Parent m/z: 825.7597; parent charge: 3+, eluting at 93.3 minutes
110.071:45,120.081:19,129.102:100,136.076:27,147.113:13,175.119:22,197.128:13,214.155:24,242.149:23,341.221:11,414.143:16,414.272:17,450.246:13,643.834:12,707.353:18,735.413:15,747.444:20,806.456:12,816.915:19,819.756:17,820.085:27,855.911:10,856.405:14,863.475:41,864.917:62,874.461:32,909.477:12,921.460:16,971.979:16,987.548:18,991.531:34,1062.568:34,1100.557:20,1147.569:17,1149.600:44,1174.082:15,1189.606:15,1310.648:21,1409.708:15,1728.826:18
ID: KFGSLTLPEESHSAQGASVVFQR
Est. probability: 99%
Modifications: none
Precursor error: +0.8 ppm
Intensity explained: 59%
From protein: Regulator of microtubule dynamics protein 2 (Rmdn2, Q8BSE0)
Protein positions: 48-70
Protein's organism: Mus musculus
Measured neutral mass: 2474.257 Da
Stretches of unproven order: G3-L5, P8-S11, S18-V20, F21-Q22
Matched peaks: 864.92 -> y16++; 110.07 -> immonium H; 1149.60 -> y11+; 863.48 -> y8+; 991.53 -> y9+; 1062.57 -> y10+; 820.09 -> precursor-NH3+++; 175.12 -> y1+; 747.44 -> b7+; 1100.56 -> y21++; 120.08 -> immonium F; 1728.83 -> y16+; 707.35 -> b13++; 819.76 -> precursor-H2O+++; 921.46 -> y17++; 971.98 -> y18++; 1174.08 -> y22++; 735.41 -> y6+; 1189.61 -> b11+; 856.41 -> y16-NH3++; 450.25 -> y3+; 643.83 -> y12++; 806.46 -> y7+; 855.91 -> y16-H2O++

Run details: Biological source: Mus musculus. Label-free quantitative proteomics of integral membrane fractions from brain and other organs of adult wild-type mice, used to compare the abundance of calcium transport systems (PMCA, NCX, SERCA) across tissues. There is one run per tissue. Sample details: genotype: wild type; material: lung; extract: integral membrane fraction (carbonate-extracted); time: adult. For digestion, trypsin was used.